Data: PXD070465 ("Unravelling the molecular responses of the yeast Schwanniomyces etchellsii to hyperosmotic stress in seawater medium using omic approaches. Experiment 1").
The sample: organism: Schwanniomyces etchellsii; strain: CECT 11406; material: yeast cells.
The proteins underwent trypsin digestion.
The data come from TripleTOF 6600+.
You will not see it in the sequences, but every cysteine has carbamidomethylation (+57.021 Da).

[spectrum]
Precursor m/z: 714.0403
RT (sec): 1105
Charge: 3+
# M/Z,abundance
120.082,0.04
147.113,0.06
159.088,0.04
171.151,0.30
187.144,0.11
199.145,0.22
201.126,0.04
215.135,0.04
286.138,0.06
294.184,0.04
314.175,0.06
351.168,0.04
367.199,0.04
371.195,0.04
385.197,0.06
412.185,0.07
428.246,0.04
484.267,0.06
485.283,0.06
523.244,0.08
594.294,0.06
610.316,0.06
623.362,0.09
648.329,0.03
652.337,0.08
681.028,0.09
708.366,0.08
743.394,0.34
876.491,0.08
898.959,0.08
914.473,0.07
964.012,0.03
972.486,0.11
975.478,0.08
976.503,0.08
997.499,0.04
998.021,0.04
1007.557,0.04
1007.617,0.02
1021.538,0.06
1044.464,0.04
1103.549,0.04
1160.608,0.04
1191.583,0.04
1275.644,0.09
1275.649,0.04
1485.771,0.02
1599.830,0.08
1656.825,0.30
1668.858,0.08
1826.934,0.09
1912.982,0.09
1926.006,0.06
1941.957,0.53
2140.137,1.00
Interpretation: VVDGLGNPIDGKGPLNASSSSR, probability 99%
Formula: C89H150N28O33
Precursor error: +3.3 ppm
Matched intensity: 44%
Bond coverage: 11 of 21
Observed mass: 2139.099 Da
Order not fixed by the main ion series: P8-I9, G11-K12, G13-N16, S18-R22
Explained peaks: 171.151: a2, 199.145: b2, 314.175: b3, 371.195: b4, 484.267: b5, 523.244: y5, 594.294: y6, 708.366: precursor-NH3^3+, 743.394: y15^2+, 975.478: y10, 1160.608: y12, 1275.644: y13, 1485.771: y15, 1599.830: y16, 1656.825: y17, 1826.934: y19, 1941.957: y20